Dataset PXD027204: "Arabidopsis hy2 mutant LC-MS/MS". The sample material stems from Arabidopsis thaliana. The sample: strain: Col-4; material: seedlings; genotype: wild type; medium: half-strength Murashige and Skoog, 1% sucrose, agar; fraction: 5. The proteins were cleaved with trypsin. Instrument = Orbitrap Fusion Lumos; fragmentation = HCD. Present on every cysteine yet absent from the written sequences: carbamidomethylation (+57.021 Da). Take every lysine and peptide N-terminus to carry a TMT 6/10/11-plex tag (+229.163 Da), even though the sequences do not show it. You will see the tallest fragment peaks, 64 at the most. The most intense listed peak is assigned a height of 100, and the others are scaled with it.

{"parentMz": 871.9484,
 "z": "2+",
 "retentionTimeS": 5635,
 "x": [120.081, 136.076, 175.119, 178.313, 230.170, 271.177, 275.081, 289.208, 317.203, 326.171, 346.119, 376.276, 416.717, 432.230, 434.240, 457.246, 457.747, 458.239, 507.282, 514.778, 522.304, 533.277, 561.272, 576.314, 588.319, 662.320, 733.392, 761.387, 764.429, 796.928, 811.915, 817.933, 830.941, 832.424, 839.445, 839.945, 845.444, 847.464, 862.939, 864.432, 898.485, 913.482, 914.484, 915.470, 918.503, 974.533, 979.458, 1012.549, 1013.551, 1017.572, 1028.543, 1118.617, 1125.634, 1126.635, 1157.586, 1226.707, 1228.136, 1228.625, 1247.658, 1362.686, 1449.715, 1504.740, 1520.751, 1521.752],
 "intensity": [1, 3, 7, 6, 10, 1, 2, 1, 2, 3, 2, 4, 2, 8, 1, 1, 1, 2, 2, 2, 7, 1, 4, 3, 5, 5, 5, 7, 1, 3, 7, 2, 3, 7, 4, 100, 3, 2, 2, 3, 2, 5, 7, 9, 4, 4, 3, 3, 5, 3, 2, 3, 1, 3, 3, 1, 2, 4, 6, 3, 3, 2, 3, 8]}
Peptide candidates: {"SDETVAM(+15.99)IEAYLR": "confident"}
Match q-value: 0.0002
Neutral mass: 1741.882 Da
Stretches of unproven order: I8-E9, A10-L12
Fragment annotation: 175.119 = y1; 522.304 = y4; 764.429 = y6; 317.203 = b1; 432.230 = b2; 561.272 = b3; 662.320 = b4; 761.387 = b5; 832.424 = b6; 979.458 = b7; 271.177 = y2-NH3; 434.240 = y3-NH3; 847.464 = y7-CH4SO; 918.503 = y8-CH4SO; 1017.572 = y9-CH4SO; 1118.617 = y10-CH4SO; 1247.658 = y11-CH4SO; 1362.686 = y12-CH4SO; 1028.543 = b8-CH4SO; 1157.586 = b9-CH4SO; 1228.625 = b10-CH4SO; 289.208 = a1; 533.277 = a3; 733.392 = a5; 839.945 = prec-CH4SO 2+; 862.939 = prec-H2O 2+; 136.076 = Imm-Y; 230.170 = cleaved tag